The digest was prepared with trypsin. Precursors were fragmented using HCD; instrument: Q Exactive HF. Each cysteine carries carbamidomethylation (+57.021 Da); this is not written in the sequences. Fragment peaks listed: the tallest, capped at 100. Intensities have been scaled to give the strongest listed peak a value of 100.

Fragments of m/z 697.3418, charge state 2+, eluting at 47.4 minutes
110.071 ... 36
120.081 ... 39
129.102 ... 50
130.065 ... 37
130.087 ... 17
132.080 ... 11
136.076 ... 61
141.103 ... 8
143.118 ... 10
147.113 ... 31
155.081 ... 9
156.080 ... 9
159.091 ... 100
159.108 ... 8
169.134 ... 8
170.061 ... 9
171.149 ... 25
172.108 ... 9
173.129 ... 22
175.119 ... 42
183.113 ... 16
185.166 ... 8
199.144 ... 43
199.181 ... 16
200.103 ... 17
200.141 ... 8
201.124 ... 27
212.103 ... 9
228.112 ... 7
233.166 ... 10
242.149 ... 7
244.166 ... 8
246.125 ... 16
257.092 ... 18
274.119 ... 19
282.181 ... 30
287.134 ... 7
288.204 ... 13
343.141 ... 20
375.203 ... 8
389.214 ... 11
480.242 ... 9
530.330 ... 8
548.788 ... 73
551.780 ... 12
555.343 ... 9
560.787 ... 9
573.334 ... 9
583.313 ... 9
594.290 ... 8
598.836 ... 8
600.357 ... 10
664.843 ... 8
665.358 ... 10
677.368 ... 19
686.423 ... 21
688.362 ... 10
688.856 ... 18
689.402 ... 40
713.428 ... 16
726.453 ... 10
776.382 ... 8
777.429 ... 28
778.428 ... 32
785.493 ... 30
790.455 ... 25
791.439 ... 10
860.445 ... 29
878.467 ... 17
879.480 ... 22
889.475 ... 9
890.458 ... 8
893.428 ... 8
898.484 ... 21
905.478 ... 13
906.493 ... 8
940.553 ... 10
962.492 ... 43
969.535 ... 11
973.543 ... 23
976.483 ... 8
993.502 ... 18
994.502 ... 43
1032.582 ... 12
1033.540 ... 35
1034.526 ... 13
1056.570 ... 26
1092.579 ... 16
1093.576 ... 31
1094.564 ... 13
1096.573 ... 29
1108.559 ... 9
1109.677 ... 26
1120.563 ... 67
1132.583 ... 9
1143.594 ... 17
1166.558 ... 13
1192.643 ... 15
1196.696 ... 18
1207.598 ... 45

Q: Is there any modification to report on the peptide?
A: Yep: oxidation on M8.

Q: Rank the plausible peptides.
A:
1. WSSAGDLM(+15.99)EIIR (prob. 99%)

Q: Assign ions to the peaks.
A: {"y1": 175.119, "y2": 288.204, "y4": 530.330, "y5": 677.368, "y6": 790.455, "y7": 905.478, "y8": 962.492, "y9": 1033.540, "y10": 1120.563, "y10^2": 560.787, "y11": 1207.598, "b2": 274.119, "y6-64": 726.453, "y9-64": 969.535, "y10-64": 1056.570, "y10-18^2": 551.780, "y11-64": 1143.594, "b3-18": 343.141, "a2": 246.125, "immonium W": 159.091}

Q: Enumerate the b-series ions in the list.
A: b2.

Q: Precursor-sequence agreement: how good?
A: The theoretical m/z is 697.3427, which gives an error of -1.2 ppm.

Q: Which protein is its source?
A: Translation initiation factor eIF2B subunit beta (F2P81_024149, A0A2U9CVG4), residues 54 to 65; the same sequence is also encoded elsewhere (other genes: 2).

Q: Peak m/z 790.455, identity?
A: The signal at m/z 790.455 is annotated y6: the last 6 residues (LMEIIR), charge 1+.